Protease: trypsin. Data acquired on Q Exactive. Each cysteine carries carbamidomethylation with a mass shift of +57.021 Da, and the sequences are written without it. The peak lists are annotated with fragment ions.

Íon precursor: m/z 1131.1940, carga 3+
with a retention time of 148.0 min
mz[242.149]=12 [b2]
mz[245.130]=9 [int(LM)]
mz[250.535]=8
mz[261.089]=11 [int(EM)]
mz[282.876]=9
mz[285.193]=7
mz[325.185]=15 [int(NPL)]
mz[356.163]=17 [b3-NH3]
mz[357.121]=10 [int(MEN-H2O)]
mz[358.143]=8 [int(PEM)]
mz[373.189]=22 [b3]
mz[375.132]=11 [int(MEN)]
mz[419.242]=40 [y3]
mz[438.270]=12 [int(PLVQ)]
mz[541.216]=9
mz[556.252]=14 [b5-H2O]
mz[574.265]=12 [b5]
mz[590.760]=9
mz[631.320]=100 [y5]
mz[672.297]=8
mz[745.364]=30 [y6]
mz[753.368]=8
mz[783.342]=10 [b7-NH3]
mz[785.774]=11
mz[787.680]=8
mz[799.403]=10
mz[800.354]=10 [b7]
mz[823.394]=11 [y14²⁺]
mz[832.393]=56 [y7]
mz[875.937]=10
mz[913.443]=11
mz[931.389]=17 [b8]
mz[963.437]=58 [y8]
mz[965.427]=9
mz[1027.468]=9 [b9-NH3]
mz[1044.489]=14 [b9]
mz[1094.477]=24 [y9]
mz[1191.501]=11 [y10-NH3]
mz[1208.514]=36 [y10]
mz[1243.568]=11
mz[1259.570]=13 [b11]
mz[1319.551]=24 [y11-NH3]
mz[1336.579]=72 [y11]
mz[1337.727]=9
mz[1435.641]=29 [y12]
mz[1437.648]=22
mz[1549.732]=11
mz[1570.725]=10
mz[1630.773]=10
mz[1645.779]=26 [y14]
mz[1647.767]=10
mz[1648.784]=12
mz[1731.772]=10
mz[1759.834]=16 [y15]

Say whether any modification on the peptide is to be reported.
No reportable modification.

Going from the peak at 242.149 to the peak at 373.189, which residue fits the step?
Here the gap is 131.040, a match for methionine (M) with its residue mass of 131.040.

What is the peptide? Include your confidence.
QLMSNPEMLSQIMENPLVQNMMSNPDLMR
Probability: 0.99

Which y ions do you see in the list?
y3, y5, y6, y7, y8, y9, y10, y11, y12, y14 and y15.

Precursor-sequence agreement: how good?
Expected m/z 1131.1930; deviation +0.9 ppm.